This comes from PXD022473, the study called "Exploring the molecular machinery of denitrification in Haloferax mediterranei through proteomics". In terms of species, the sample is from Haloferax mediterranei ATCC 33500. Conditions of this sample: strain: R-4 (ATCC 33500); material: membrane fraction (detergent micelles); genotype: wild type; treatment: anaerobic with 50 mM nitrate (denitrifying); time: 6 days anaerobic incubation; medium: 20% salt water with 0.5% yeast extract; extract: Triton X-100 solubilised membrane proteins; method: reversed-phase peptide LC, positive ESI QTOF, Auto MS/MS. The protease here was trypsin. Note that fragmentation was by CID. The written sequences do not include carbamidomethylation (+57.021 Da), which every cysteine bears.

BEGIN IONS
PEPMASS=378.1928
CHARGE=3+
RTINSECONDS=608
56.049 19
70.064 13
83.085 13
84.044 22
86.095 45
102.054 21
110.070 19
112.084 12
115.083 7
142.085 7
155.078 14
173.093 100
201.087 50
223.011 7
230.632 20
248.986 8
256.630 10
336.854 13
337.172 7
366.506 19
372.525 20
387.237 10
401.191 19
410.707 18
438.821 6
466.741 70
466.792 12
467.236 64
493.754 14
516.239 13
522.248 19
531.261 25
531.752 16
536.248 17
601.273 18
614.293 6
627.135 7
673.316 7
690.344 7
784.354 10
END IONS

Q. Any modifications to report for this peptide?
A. No.

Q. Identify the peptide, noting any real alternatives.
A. AEIETERER
How sure: fairly confident
Also possible: none in contention

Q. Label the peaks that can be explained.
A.
a2	173.093
y7(2+)	466.741
b2	201.087
imm L/I	86.095
y8(2+)	531.261
imm E-18	84.044
imm E	102.054
y3(2+)	230.632
y8-18(2+)	522.248
y6-18(2+)	401.191
ETER internal	516.239
y5	690.344
y5-17(2+)	337.172
b6	673.316

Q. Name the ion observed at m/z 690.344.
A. The m/z 690.344 peak is y5, meaning the last 5 residues (TERER), charge 1+.

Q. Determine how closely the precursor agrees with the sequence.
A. Expected m/z 378.1913; deviation +4.0 ppm.

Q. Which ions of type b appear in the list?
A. b2 and b6.

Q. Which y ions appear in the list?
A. y3, y5, y7 and y8.